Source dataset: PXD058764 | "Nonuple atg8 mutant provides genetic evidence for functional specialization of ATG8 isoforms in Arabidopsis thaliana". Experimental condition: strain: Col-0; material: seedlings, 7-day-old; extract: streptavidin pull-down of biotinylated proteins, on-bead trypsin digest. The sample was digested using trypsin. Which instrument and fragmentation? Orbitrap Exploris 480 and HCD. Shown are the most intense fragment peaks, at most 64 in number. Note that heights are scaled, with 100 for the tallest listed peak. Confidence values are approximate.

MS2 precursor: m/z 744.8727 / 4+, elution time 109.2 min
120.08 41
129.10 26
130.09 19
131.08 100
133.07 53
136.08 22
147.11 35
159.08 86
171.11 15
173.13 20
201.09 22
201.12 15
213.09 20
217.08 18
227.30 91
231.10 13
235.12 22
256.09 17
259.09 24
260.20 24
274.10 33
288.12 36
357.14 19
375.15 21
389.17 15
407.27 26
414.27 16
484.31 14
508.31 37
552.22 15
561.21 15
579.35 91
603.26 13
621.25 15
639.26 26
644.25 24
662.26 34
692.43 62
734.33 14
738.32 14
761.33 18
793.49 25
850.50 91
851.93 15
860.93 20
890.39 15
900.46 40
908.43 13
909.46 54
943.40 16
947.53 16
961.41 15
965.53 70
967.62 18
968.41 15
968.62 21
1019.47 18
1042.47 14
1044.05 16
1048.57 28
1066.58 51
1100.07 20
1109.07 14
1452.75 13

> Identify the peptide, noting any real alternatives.
SAETGDTVEAVVPHMGESITDGTLATFLK, probability 90%

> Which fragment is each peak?
120.08 [Imm-F]; 129.10 [y1-H2O]; 130.09 [y1-NH3]; 131.08 [a2]; 147.11 [y1]; 159.08 [b2]; 171.11 [internal-AV]; 173.13 [internal-TV-CO]; 201.09 [internal-AE]; 201.12 [internal-TV]; 213.09 [internal-ET-H2O]; 217.08 [internal-DT]; 231.10 [internal-ET]; 235.12 [internal-PH]; 256.09 [internal-TGD-H2O]; 260.20 [y2]; 274.10 [internal-TGD]; 288.12 [b3]; 375.15 [internal-TGDT]; 389.17 [b4]; 407.27 [y3]; 508.31 [y4]; 552.22 [internal-PHMGE]; 561.21 [b6]; 579.35 [y5]; 639.26 [internal-PHMGES]; 644.25 [b7-H2O]; 662.26 [b7]; 692.43 [y6]; 761.33 [b8]; 793.49 [y7]; 850.50 [y8]; 851.93 [y16-H2O^2+]; 860.93 [y16^2+]; 900.46 [y17-H2O^2+]; 909.46 [y17^2+]; 943.40 [b10-H2O]; 947.53 [y9-H2O]; 961.41 [b10]; 965.53 [y9]; 1042.47 [b11-H2O]; 1044.05 [y20^2+]; 1048.57 [y10-H2O]; 1066.58 [y10]; 1100.07 [y21-NH3^2+]; 1452.75 [y14]

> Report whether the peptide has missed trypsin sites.
No, none.